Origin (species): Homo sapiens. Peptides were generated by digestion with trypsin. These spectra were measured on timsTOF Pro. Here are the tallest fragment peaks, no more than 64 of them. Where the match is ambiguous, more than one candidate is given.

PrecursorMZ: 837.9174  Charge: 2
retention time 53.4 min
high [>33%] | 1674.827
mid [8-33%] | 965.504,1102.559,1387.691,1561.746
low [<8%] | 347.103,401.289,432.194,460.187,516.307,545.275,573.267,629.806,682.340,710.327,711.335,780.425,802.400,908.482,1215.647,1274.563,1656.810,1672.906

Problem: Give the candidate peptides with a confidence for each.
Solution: IC[+71.0371]GDIHGQYTDLLR, 0.99

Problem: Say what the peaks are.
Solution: 347.103 [C[+71.0371]GD internal] | 401.289 [y3] | 432.194 [a4] | 460.187 [b4] | 516.307 [y4] | 545.275 [a5] | 573.267 [b5] | 710.327 [b6] | 780.425 [y6] | 908.482 [y7] | 965.504 [y8] | 1102.559 [y9] | 1215.647 [y10] | 1274.563 [b11] | 1387.691 [y12] | 1561.746 [y13] | 1674.827 [precursor]

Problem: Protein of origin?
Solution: Serine/threonine-protein phosphatase PP1-beta catalytic subunit (PPP1CB, P62140), residues 60 to 73.